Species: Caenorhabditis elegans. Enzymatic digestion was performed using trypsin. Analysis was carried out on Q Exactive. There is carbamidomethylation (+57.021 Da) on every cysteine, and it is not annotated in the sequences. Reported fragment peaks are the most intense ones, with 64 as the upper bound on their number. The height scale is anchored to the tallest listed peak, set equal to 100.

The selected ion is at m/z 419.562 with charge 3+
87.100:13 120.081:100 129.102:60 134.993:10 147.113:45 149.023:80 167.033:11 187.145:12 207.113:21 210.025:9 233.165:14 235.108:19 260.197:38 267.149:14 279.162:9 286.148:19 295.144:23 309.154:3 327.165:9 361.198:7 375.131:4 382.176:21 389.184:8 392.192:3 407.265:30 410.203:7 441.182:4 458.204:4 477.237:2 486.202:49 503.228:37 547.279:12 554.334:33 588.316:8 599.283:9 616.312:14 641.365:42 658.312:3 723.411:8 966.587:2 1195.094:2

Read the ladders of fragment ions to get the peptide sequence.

Precursor (3+) at m/z 419.562: neutral mass 1255.664 Da.

The y-ion series, read from the C-terminus, with a start of 19.018 (water plus a proton):
y1 147.113: +128.095 = K
y2 260.197: +113.084 = L/I
y3 407.265: +147.068 = F
y4 554.334: +147.069 = F
y5 641.365: +87.031 = S
MH+ - last y ion: 615.31 = an open gap

From a start of one proton (1.007), the b ions read from the N-terminal end:
b 389.184: +388.177 = an open gap
b 503.228: +114.044 = N
b 616.312: +113.084 = L/I

So far the sequence reads (388.177 Da)NLSFFLK, with masses in place of the unread parts. I and L are not distinguished.

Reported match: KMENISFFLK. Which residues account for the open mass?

KME weighs 388.178, for the gap of 388.177.
The peptide's calculated mass is 1255.663 Da.

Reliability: confident, 99%
Explained peaks: Imm-F at 120.08, y1-H2O at 129.10, y1 at 147.11, internal-SF-CO at 207.11, internal-SF at 235.11, y2 at 260.20, internal-FF-CO at 267.15, internal-FF at 295.14, internal-MEN at 375.13, internal-SFF at 382.18, b3 at 389.18, y3 at 407.27, b4-NH3 at 486.20, b4 at 503.23, y4 at 554.33, a5 at 588.32, b5-NH3 at 599.28, b5 at 616.31, y5 at 641.37